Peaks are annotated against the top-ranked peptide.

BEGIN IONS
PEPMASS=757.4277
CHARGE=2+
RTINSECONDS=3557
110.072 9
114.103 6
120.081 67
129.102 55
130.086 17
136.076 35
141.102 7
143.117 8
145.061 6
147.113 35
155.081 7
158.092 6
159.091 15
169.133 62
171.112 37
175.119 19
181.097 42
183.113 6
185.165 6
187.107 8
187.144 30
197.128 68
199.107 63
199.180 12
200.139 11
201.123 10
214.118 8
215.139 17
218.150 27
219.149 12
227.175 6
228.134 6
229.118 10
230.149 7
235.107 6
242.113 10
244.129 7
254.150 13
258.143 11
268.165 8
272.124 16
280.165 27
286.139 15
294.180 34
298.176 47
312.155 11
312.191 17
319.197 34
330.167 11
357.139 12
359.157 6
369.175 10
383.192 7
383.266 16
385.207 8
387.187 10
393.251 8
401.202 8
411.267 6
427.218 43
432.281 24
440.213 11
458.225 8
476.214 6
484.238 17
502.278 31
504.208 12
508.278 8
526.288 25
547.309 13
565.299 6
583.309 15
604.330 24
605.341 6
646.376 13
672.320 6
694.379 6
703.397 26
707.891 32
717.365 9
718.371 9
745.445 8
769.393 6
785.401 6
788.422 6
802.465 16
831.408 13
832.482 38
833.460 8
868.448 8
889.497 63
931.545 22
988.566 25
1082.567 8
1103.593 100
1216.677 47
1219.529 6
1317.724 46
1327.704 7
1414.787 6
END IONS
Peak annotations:
- y1 +K, 147.113
- y2 +A, 218.150
- y3 +T, 319.197
- y4 +L, 432.281
- y5 +D[Carbamidomethyl], 604.330
- y6 +V, 703.397
- y7 +V, 802.465
- y8 +S, 889.497
- y9 +V, 988.566
- y10 +D, 1103.593
- y11 +I, 1216.677
- y12 +T, 1317.724
- y13 +P, 1414.787
- y13++, 707.891
- b2 +VP, 197.128
- b3 +T, 298.176
- b5 +ID, 526.288
- b10, 1082.567
- y1-H2O, 129.102
- y1-NH3, 130.086
- y2-H2O, 200.139
- y2-NH3, 201.123
- b3-H2O, 280.165
- b4-H2O, 393.251
- b5-H2O, 508.278
- b7-H2O, 694.379
- a2, 169.133
- int(PT-CO), 171.112
- int(PT-H2O), 181.097
- int(VS), 187.107
- int(TI-CO), 187.144
- int(PT), 199.107
- int(TI), 215.139
- int(ID), 229.118
- int(VD[Carbamidomethyl]-CO), 244.129
- int(D[Carbamidomethyl]L-CO), 258.143
- int(VD[Carbamidomethyl]), 272.124
- int(D[Carbamidomethyl]L), 286.139
- int(PTI-H2O), 294.180
- int(TID-H2O), 312.155
- int(PTI), 312.191
- int(TID), 330.167
- int(D[Carbamidomethyl]LT-H2O), 369.175
- int(VD[Carbamidomethyl]L), 385.207
- int(D[Carbamidomethyl]LT), 387.187
- int(DVSV), 401.202
- int(PTID), 427.218
- int(SVVD[Carbamidomethyl]), 458.225
Assignment: VPTIDVSVVD[Carbamidomethyl]LTAK - 65% / VPTID[Carbamidomethyl]VSVVDLTAK - 5%
Observed mass: 1512.841 Da

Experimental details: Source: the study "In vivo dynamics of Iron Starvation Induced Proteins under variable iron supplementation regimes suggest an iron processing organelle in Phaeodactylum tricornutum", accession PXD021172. The analysed material came from Phaeodactylum tricornutum. Sample conditions: material: cells. Digestion enzyme: trypsin. Spectra were acquired on Q Exactive Plus.